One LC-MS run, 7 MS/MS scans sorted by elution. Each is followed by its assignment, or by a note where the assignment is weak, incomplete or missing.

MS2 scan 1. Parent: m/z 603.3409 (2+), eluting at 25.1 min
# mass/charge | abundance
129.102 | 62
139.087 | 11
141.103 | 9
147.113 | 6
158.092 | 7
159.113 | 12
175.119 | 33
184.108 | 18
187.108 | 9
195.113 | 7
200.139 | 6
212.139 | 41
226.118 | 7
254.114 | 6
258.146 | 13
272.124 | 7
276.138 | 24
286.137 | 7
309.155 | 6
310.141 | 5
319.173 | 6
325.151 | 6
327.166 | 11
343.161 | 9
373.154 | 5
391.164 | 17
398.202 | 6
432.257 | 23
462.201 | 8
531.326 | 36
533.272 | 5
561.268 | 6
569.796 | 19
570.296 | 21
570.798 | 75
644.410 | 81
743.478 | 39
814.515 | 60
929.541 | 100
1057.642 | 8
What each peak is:
  175.119 y1
  432.257 y4
  531.326 y5
  644.410 y6
  743.478 y7
  814.515 y8
  929.541 y9
  1057.642 y10
  276.138 b2
  391.164 b3
  462.201 b4
  561.268 b5
  158.092 y1-NH3
  212.139 b2-CH4SO
  327.166 b3-CH4SO
  373.154 b3-H2O
  398.202 b4-CH4SO
  533.272 a5
  159.113 VS-CO internal
  187.108 VS internal
  258.146 VSA internal
  286.137 DAV internal
ID: M(+15.99)KDAVIVSAVR as its M+1 isotope
Posterior probability: 99%
Alternatives: -
Elemental formula: C51H93N15O16S
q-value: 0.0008

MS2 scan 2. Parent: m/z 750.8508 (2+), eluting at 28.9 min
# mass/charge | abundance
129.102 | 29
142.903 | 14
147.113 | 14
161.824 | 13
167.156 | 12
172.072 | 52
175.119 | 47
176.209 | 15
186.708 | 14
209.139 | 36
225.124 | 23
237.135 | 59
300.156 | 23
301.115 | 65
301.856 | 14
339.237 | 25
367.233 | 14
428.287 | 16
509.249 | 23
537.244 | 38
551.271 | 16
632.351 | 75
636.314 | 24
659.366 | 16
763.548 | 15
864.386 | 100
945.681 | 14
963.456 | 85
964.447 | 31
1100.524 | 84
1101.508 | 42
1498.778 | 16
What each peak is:
  175.119 y1
  864.386 y7
  963.456 y8
  1100.524 y9
  172.072 b2
  301.115 b3
  537.244 b5
  636.314 b6
  509.249 a5
  209.139 VH-CO internal
  237.135 VH internal
ID: GNEVHVITC(+57.02)EEGR as its M+1 isotope
Posterior probability: 99%
Alternatives: -
Elemental formula: C60H98N20O23S
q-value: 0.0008

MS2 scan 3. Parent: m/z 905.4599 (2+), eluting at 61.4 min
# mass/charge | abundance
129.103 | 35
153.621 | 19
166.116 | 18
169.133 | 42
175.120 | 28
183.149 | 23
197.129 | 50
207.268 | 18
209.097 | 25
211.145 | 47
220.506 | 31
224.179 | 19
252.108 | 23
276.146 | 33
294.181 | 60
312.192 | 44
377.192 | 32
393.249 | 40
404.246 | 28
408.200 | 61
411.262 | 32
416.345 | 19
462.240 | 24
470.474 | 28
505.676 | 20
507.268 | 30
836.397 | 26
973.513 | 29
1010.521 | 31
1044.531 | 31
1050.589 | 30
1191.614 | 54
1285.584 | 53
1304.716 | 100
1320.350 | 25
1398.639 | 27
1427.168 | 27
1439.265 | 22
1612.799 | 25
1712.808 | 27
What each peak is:
  404.246 y4
  1010.521 y9
  1285.584 y11
  1398.639 y12
  1612.799 y14
  197.129 b2
  411.262 b4
  129.103 y1-H2O
  393.249 b4-H2O
  169.133 a2
  294.181 PLT-H2O internal
  312.192 PLT internal
ID: VPLTIC(+57.02)DYDAEKGTVK as its M+1 isotope
Posterior probability: 85%
Alternatives: -
Elemental formula: C79H129N19O27S
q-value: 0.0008

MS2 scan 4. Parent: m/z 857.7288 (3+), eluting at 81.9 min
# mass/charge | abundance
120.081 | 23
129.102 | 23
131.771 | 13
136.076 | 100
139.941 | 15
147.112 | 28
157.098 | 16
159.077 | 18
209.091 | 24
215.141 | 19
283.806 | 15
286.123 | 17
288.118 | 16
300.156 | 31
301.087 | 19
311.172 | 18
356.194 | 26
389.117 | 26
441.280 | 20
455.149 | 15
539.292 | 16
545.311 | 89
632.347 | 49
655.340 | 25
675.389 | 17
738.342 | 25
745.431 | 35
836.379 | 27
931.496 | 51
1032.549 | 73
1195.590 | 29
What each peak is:
  147.112 y1
  545.311 y5
  632.347 y6
  745.431 y7
  931.496 y9
  1032.549 y10
  1195.590 y11
  157.098 b2
  356.194 b4
  738.342 b7
  129.102 a2
  159.077 TG internal
  286.123 PGM internal
  288.118 TGE internal
  300.156 GEI internal
  136.076 imm(Y)
ID: VGAQNMHYEESGAYTGEISPGMLK as its M+2 isotope
Posterior probability: 90%
Alternatives: -
Elemental formula: C110H169N29O38S2
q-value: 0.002

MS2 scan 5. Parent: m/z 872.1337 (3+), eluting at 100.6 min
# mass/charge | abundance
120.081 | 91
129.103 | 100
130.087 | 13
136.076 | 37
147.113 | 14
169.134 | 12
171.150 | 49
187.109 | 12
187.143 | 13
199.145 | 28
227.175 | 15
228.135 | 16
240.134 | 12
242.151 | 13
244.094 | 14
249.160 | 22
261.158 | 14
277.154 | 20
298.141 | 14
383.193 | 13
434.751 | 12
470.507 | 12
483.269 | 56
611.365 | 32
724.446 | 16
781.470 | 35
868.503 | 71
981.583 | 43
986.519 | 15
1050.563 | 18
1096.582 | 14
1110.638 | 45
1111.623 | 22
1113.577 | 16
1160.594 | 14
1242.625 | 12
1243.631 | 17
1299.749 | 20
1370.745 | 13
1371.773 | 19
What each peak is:
  483.269 y4
  611.365 y5
  724.446 y6
  781.470 y7
  868.503 y8
  434.751 y8^2
  981.583 y9
  1110.638 y10
  199.145 b2
  1113.577 b10
  1242.625 b11
  383.193 b4-H2O
  171.150 a2
  244.094 EN internal
  261.158 FI internal
  120.081 imm(F)
  1243.631 b11 M+1
ID: VVDSLKENEVEFIELSGIKPNPR as its M+2 isotope
Posterior probability: 75%
Alternatives: VVDSLKEN(+0.98)EVEFIELSGIKPNPR as its M+1 isotope (confidence 10%)
Deamidation and a 13C precursor both add about 1 Da.

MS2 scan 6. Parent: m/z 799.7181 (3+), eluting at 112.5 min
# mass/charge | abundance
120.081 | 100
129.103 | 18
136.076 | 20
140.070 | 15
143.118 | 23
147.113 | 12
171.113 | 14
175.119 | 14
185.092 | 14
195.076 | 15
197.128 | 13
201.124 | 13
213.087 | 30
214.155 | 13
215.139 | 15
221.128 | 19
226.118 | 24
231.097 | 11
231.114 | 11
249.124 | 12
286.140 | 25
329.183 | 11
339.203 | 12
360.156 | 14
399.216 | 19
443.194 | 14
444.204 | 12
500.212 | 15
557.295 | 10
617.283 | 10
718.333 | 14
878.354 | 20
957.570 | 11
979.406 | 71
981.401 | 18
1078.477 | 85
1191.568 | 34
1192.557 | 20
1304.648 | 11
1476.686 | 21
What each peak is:
  175.119 y1
  399.216 y3
  617.283 y5
  718.333 y6
  878.354 y7
  979.406 y8
  1078.477 y9
  1191.568 y10
  1304.648 y11
  1476.686 y13
  231.097 b2
  213.087 b2-H2O
  360.156 b3-H2O
  143.118 GL-CO internal
  171.113 GL internal
  197.128 LT-H2O internal
  201.124 VT internal
  215.139 LT internal
  221.128 TF-CO internal
  231.114 TF-H2O internal
  249.124 TF internal
  286.140 IGD internal
  329.183 GLTG internal
  120.081 imm(F)
ID: ETFTGLTGIGDLIVTC(+57.02)TSMHSR as its M+1 isotope
Posterior probability: 90%
Alternatives: -
Elemental formula: C101H166N28O35S2
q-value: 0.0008

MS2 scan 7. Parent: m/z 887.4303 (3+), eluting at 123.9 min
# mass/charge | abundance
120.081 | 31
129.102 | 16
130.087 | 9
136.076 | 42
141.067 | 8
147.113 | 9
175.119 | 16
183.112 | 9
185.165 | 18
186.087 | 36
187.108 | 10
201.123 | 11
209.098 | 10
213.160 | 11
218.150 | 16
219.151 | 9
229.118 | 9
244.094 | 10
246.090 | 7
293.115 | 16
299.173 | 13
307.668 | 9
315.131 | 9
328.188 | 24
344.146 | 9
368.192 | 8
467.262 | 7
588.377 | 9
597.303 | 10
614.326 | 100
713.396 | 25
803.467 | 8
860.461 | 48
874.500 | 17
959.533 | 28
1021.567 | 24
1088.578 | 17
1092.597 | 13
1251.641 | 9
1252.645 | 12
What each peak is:
  175.119 y1
  614.326 y5
  307.668 y5^2
  713.396 y6
  860.461 y7
  959.533 y8
  1088.578 y9
  1251.641 y10
  213.160 b2
  328.188 b3
  597.303 y5-NH3
  185.165 a2
  183.112 SL-H2O internal
  201.123 SL internal
  229.118 EV internal
  244.094 EN internal
  246.090 MN internal
  293.115 YE internal
  120.081 imm(F)
  136.076 imm(Y)
  1252.645 y10 M+1
ID: LVDVYN(+0.98)SLMNMQYEVFVPENVR
Posterior probability: 35%
Alternatives: LVDVYNSLMN(+0.98)MQYEVFVPENVR (confidence 35%); LVDVYNSLMNMQYEVFVPENVR as its M+1 isotope (confidence 10%); LVDVYNSLMNMQ(+0.98)YEVFVPENVR (confidence 10%)
Deamidation and a 13C precursor both add about 1 Da.

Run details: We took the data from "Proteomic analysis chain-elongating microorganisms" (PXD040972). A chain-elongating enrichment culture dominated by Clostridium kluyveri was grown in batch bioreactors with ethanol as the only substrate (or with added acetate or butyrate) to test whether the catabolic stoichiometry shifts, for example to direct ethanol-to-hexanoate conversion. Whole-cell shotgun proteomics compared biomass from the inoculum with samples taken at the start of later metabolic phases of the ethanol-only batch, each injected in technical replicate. The proteins had been digested by trypsin. The spectra come from Q Exactive, and fragmentation was by HCD.